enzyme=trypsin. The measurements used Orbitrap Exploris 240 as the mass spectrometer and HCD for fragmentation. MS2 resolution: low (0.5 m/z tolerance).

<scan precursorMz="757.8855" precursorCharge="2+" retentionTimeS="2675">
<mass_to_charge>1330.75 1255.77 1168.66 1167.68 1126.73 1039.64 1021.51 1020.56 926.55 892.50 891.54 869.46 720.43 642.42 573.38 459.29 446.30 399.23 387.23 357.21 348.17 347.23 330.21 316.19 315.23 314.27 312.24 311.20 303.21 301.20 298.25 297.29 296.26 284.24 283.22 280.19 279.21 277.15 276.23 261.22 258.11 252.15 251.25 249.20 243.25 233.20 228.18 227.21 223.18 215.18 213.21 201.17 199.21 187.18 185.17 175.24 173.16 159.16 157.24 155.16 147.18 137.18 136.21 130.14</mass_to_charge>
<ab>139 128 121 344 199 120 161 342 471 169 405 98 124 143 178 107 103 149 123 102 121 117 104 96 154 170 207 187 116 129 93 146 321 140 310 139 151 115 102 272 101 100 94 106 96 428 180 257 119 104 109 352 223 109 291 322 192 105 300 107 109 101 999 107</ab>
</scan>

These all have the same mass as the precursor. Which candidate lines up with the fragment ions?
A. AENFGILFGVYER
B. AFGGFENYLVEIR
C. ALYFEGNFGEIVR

C - ALYFEGNFGEIVR. b and y ions matched in the spectrum: 4 for A, 2 for B and 11 for C.

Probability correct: 0.99
Ions assigned:
* 136.21 = imm. Y
* 157.24 = a2 or y1-H2O
* 175.24 = y1
* 185.17 = b2
* 330.21 = b3-H2O
* 348.17 = b3
* 387.23 = y3
* 446.30 = y8++
* 573.38 = y5
* 720.43 = y6
* 891.54 = y8
* 892.50 = y8 iso1
* 1020.56 = y9
* 1021.51 = y9 iso1
* 1167.68 = y10
* 1168.66 = y10 iso1
* 1330.75 = y11